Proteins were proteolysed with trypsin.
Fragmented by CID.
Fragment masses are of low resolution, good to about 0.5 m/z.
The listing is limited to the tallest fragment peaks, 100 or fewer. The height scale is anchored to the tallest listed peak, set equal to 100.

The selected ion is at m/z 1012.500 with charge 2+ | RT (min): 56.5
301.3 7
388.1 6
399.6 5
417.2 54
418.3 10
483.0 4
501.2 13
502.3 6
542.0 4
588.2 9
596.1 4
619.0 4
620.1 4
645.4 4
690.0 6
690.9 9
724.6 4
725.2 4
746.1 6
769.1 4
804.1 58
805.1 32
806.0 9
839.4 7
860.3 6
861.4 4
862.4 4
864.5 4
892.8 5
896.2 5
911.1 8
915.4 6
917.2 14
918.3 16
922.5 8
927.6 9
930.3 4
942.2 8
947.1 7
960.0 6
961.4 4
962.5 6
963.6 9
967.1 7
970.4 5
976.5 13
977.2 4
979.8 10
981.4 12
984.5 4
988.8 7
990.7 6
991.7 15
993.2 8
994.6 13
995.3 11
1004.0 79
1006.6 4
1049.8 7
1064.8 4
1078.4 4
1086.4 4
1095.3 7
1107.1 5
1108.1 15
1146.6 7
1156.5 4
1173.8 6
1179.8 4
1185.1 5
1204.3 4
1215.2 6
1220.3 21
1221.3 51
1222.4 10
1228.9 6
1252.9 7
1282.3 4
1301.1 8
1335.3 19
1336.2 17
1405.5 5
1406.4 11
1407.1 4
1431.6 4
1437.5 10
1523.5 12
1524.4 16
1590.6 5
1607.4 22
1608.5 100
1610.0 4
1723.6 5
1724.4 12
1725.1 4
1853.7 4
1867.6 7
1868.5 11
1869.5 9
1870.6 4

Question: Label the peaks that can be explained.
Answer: 417.2 (y5); 619.0 (y7 +SD); 690.0 (y8 +A); 860.3 (y10 +GL); 947.1 (y11 +S); 1107.1 (y12 +C[Carbamidomethyl]); 1220.3 (y13 +I); 1335.3 (y14 +D); 1523.5 (y16 +ST); 1723.6 (y18 +SL); 862.4 (y18++); 388.1 (b2 +[TMT6plex]-AS); 501.2 (b3 +L); 588.2 (b4 +S); 804.1 (b6 +TD); 917.2 (b7 +I); 1221.3 (b10 +C[Carbamidomethyl]SG); 1405.5 (b12 +LA); 1607.4 (b14 +SD); 930.3 (y11-NH3); 483.0 (b3-H2O); 418.3 (y5 isotope); 805.1 (b6 isotope); 861.4 (y10 isotope); 1222.4 (b10 isotope); 1336.2 (y14 isotope)

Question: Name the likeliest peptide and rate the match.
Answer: [TMT6plex]-ASLSTDIC[Carbamidomethyl]SGLASDGGGAR
Assignment confidence: 99%

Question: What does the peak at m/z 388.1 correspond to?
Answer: Peak at m/z 388.1, assigned b2: the first 2 residues (AS), charge 1+.

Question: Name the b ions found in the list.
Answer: b2, b3, b4, b6, b7, b10, b12 and b14.

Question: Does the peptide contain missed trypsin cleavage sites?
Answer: None.